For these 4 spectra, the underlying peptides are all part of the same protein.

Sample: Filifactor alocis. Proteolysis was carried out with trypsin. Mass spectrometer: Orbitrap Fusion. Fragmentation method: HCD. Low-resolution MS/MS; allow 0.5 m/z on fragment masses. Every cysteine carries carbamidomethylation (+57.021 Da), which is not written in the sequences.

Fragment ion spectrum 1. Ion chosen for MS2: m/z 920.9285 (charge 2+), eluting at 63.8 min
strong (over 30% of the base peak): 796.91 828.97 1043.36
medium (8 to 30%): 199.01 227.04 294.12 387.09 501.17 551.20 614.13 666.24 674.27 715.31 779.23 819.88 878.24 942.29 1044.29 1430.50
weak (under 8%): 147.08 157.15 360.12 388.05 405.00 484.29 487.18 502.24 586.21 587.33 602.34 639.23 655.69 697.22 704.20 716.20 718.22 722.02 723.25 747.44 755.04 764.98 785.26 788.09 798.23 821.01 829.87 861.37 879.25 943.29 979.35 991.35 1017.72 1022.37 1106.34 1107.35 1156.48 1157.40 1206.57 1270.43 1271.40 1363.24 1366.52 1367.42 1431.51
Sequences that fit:
1. AIPECNITYIDGAEM(+15.99)K (high, 99%)
Peak annotations: 147.08 (y1 +K), 294.12 (y2 +M(+15.99)), 551.20 (y5 +GAE), 666.24 (y6 +D), 779.23 (y7 +I), 942.29 (y8 +Y), 1043.36 (y9 +T), 1156.48 (y10 +I), 1270.43 (y11 +N), 1430.50 (y12 +C), 828.97 (y14(2+) +PE), 798.23 (b7), 405.00 (y3-H2O), 819.88 (y14-H2O(2+)), 157.15 (a2), 943.29 (y8+i), 1044.29 (y9+i), 1271.40 (y11+i), 1431.51 (y12+i)

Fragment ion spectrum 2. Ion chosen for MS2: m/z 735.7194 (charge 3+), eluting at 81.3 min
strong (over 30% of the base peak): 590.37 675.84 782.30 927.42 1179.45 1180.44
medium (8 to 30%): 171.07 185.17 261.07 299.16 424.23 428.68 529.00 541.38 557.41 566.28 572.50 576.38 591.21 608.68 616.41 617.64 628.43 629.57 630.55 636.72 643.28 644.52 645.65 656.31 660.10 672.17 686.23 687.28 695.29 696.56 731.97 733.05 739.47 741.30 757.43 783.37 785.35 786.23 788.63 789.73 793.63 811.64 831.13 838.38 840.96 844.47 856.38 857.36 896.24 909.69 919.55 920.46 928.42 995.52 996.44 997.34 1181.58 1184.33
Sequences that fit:
1. VATGEVDIAAVPSNVSSALYNK (high, 99%)
Peak annotations: 261.07 (y2 +NK), 424.23 (y3 +Y), 695.29 (y6 +SAL), 782.30 (y7 +S), 995.52 (y9 +NV), 1179.45 (y11 +PS), 590.37 (y11(2+)), 675.84 (y13(2+) +AV), 171.07 (b2 +VA), 557.41 (b6), 672.17 (b7 +D), 785.35 (b8 +I), 856.38 (b9 +A), 927.42 (b10 +A), 838.38 (b9-H2O), 783.37 (y7+i), 857.36 (b9+i), 928.42 (b10+i), 1180.44 (y11+i)

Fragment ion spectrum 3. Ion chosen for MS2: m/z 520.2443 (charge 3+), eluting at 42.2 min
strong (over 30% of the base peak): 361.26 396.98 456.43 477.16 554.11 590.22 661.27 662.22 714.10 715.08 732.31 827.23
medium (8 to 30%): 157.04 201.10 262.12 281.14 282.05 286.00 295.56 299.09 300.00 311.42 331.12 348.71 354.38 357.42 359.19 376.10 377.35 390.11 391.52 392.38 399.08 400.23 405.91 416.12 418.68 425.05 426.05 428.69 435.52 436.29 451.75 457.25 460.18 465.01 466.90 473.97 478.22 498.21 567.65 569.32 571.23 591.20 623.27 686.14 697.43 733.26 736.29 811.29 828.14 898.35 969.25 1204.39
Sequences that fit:
1. SEHAECLAALTNDK (high, 99%)
Peak annotations: 262.12 (y2 +DK), 376.10 (y3 +N), 477.16 (y4 +T), 590.22 (y5 +L), 295.56 (y5(2+)), 661.27 (y6 +A), 331.12 (y6(2+)), 732.31 (y7 +A), 567.65 (y10(2+) +ECL), 736.29 (y13(2+) +EHA), 425.05 (b4), 554.11 (b5 +E), 714.10 (b6 +C), 827.23 (b7 +L), 898.35 (b8 +A), 969.25 (b9 +A), 686.14 (a6), 478.22 (y4+i), 591.20 (y5+i), 662.22 (y6+i), 715.08 (b6+i), 733.26 (y7+i), 828.14 (b7+i)

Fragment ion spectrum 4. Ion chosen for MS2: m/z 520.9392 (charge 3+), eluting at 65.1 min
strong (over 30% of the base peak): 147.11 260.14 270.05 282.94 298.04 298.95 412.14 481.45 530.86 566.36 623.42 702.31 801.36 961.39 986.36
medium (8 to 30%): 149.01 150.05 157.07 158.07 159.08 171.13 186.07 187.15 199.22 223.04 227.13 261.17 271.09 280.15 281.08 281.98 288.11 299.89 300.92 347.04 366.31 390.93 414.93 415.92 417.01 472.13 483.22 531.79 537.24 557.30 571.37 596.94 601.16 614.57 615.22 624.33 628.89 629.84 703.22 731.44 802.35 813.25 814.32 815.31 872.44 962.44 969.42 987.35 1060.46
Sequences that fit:
1. EWNAVTELRSDIK (high, 99%)
Peak annotations: 147.11 (y1 +K), 260.14 (y2 +I), 731.44 (y6), 366.31 (y6(2+)), 961.39 (y8 +TE), 481.45 (y8(2+)), 1060.46 (y9 +V), 530.86 (y9(2+)), 566.36 (y10(2+) +A), 623.42 (y11(2+) +N), 298.04 (b2-H2O), 412.14 (b3-H2O), 483.22 (b4-H2O), 288.11 (a2), 415.92 (b7(2+) or y11(3+)), 962.44 (y8+i)

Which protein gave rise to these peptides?
Uncharacterized protein (HMPREF0389_01271, D6GT33).

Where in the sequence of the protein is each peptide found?
VATGEVDIAAVPSNVSSALYNK (83-104), SEHAECLAALTNDK (174-187), EWNAVTELRSDIK (217-229), AIPECNITYIDGAEMK (291-306).

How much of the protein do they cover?
19% of the protein: 65 of 337 residues.